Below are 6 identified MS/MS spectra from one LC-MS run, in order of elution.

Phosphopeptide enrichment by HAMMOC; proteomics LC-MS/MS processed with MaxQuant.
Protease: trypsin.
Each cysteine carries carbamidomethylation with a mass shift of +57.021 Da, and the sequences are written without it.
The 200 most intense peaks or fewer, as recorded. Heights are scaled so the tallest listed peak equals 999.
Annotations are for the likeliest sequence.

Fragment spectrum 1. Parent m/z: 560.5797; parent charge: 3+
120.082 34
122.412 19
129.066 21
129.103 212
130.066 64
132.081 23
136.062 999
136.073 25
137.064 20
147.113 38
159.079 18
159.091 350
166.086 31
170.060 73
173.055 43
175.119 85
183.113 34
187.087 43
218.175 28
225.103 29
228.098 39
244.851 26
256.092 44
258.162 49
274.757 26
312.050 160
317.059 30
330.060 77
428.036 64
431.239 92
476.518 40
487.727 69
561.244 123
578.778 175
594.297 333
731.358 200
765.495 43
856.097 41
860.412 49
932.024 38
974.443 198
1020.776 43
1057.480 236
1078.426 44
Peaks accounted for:
ion	m/z
immonium W	159.091
y5	594.297
y9-CH4SO	1057.480
y6	731.358
y8	974.443
y4	431.239
y1	175.119
y8(2+)	487.727
y7	860.412
b3-H2O	256.092
b2	173.055
immonium Y	136.073
Rank 1: DGTWVM[Oxidation]NEHYQGAR
Probability: 98%
Next best: none
Theoretical neutral mass: 1678.7158 Da | Error: +0.9 ppm | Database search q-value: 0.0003 | Order taken from the database: D1-G2, T3-M6, Q11-A13

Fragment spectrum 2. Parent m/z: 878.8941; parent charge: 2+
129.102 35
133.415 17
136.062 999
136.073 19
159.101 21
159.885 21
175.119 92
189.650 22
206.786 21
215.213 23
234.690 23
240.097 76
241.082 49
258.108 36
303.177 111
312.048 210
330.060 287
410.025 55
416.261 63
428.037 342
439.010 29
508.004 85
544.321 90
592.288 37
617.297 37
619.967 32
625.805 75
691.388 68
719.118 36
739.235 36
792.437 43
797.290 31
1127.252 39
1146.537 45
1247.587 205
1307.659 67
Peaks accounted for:
ion	m/z
y2	303.177
y1	175.119
y4	544.321
y5	691.388
y3	416.261
b2-H2O	241.082
y6	792.437
Rank 1: [Acetyl]-SEQNSTEM[Oxidation]TFQIQR
Probability: 90%
Next best: none
Theoretical neutral mass: 1755.7734 Da | Error: +0.2 ppm | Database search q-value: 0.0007 | Order taken from the database: S1-M8

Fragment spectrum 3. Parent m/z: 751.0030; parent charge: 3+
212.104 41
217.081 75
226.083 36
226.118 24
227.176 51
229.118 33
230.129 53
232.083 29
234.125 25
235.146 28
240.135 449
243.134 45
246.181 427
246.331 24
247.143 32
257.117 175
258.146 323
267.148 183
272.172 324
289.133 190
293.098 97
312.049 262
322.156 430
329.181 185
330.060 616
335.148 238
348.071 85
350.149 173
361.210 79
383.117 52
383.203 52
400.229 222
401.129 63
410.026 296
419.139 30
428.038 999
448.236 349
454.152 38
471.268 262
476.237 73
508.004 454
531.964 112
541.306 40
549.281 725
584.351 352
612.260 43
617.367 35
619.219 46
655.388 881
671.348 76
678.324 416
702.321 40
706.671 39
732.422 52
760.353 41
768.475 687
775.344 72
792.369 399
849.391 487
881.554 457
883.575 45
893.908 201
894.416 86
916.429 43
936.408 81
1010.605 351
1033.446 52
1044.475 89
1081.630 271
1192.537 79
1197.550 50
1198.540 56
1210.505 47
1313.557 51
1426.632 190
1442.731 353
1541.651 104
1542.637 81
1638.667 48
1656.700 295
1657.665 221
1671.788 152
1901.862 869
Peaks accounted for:
ion	m/z
y16	1901.862
a2	322.156
y2	246.181
y12	1442.731
y15(2+)	893.908
b2	350.149
y14	1671.788
y17(2+)	1044.475
y15(2+) M+1	894.416
y3	361.210
y11(2+)	671.348
y4	476.237
Rank 1: YWDDNDTPRPESWLDDVK
Probability: 99%
Next best: none
Theoretical neutral mass: 2249.9865 Da | Error: +0.3 ppm | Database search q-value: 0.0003 | Order taken from the database: N5-D6, P8-L14, V17-K18
Likely also present: DSSEAELLALAQPR, 2+, precursor 750.39. Ions: y2 272.172, y3 400.229, y4 471.268, y5 584.351, b6 619.219, y6 655.388, y7 768.475, y8 881.554, b9 916.429, y9 1010.605

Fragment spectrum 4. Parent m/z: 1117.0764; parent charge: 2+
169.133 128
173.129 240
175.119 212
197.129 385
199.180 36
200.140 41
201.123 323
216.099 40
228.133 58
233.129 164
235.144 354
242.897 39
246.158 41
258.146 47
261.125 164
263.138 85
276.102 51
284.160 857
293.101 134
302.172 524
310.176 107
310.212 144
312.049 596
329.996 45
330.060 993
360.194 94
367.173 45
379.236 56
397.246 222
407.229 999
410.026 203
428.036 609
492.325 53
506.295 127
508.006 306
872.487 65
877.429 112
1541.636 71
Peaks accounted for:
ion	m/z
y3	407.229
b3-H2O	284.160
b3	302.172
b2	201.123
a2	173.129
b4-H2O	397.246
int(LPV)	310.212
y4	506.295
y2	310.176
int(LVM[Oxidation])	360.194
Rank 1: SITLPVLVM[Oxidation]QGDDDQVVPYK
Probability: 90%
Next best: none
Theoretical neutral mass: 2232.1348 Da | Error: +1.5 ppm | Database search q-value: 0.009 | Order taken from the database: S1-I2, L4-V16, Y19-K20

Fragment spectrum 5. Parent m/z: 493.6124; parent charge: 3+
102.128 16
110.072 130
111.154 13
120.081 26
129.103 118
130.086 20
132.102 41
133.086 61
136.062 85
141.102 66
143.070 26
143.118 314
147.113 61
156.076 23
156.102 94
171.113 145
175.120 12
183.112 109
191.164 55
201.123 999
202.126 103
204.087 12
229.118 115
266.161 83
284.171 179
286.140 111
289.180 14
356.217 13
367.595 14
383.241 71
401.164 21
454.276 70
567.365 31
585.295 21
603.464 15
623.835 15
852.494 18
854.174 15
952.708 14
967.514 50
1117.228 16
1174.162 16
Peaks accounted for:
ion	m/z
a2	201.123
int(IG-CO)	143.118
y2	284.171
int(IG)	171.113
immonium H	110.072
y1-H2O	129.103
b2	229.118
b3	286.140
a2 M+1	202.126
y2-H2O	266.161
y3	383.241
y4	454.276
y1	147.113
y9	967.514
y5	567.365
int(LDGD)	401.164
y1-NH3	130.086
y8	852.494
Rank 1: DIGILDGDLLAVHK
Probability: 99%
Next best: none
Theoretical neutral mass: 1477.8140 Da | Error: +0.9 ppm | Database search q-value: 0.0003 | Order taken from the database: D1-I2, G7-L9

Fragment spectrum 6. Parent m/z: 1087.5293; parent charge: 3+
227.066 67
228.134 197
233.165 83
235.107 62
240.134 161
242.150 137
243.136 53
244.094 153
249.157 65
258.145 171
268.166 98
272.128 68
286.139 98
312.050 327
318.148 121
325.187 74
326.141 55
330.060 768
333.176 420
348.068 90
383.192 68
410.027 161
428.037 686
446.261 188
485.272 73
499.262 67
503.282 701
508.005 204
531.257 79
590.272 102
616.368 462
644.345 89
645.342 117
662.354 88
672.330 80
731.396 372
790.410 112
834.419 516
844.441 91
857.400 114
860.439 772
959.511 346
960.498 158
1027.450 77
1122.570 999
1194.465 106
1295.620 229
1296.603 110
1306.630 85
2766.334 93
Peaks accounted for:
ion	m/z
y10	1122.570
y8	860.439
y5	503.282
y6	616.368
y3	333.176
y7	731.396
y9	959.511
int(VQ)	228.134
y4	446.261
b3	258.145
b3-H2O	240.134
int(QD)	244.094
int(LQ)	242.150
b7	790.410
int(DIG)	286.139
b6-H2O	644.345
b6	662.354
b5-H2O	531.257
y5-H2O	485.272
Rank 1: GTVQYLQDCAAEAGLATEFLYVEDIGLGEK
Probability: 90%
Next best: none
Theoretical neutral mass: 3259.5595 Da | Error: +2.0 ppm | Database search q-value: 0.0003 | Order taken from the database: G1-V3, Q4-L6, D8-L20, G28-K30